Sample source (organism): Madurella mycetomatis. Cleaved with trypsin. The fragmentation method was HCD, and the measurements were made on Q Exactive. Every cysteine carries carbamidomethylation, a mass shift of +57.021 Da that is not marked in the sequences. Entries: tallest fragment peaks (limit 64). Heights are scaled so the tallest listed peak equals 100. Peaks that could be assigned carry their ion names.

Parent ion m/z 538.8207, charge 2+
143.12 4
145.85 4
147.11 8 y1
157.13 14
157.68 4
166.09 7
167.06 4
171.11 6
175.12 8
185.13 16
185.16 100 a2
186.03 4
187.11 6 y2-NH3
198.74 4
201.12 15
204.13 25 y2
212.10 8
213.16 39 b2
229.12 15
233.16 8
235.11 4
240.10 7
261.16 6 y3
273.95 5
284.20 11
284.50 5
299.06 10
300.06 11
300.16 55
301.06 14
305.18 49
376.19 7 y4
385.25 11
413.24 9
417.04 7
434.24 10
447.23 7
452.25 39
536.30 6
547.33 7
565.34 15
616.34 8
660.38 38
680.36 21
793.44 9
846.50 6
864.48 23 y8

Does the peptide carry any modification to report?
Nope.

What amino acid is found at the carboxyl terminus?
K = lysine.

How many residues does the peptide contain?
Its length is 10 residues.

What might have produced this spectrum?
VLLVLYDGGK (confidence 98%)

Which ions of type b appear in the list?
b2.

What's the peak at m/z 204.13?
m/z 204.13 represents y2, namely the last 2 residues (GK), charge 1+.

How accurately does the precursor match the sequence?
Compared with the calculated m/z (538.8211), the error amounts to -0.8 ppm.